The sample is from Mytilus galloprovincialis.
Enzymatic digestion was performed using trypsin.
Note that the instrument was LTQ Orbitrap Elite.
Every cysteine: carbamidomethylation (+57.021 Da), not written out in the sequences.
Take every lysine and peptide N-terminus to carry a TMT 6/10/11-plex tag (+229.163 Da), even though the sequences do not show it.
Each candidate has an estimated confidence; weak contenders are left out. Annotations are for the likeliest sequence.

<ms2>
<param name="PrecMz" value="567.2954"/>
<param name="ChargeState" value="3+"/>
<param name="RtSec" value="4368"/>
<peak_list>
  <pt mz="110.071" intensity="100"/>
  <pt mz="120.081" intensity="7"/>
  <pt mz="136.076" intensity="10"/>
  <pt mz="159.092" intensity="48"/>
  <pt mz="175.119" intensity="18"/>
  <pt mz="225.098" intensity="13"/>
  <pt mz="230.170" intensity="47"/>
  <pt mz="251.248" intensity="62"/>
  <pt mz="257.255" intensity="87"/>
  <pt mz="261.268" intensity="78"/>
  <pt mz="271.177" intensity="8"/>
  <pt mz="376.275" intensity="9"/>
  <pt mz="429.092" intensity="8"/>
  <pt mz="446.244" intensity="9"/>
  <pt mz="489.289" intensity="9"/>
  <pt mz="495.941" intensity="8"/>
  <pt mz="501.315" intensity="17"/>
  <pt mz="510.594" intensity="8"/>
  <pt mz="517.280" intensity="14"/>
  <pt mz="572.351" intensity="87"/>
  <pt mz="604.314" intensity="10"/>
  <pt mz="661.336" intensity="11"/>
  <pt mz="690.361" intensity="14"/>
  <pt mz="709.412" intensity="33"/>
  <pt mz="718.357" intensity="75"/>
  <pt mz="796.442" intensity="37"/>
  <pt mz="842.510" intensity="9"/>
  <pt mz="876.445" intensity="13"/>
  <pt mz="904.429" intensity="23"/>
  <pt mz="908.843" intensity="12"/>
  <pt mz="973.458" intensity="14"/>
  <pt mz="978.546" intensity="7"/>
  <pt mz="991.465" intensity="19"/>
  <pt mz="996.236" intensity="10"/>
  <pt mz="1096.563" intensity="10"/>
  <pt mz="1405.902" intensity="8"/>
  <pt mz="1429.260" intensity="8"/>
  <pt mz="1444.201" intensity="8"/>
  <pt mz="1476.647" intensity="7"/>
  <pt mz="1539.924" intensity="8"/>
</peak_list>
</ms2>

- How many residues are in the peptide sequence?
  14 residues in total.

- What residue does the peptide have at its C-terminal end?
  It is arginine (R).

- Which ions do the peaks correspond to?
  110.071 [imm(H)], 159.092 [imm(W)], 175.119 [y1], 225.098 [SH internal], 230.170 [cleaved tag], 271.177 [y2-NH3], 446.244 [b2], 489.289 [a3], 501.315 [y4], 517.280 [b3], 572.351 [y5], 604.314 [b4], 661.336 [b5], 690.361 [a6], 709.412 [y6], 718.357 [b6], 796.442 [y7], 876.445 [a7], 904.429 [b7], 973.458 [b8-H2O], 991.465 [b8], 1096.563 [y10]

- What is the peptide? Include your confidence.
  ESASGGWSHANVLR
Posterior probability: 99%

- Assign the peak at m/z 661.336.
  Assignment for m/z 661.336: b5, i.e. the first 5 residues (ESASG), charge 1+.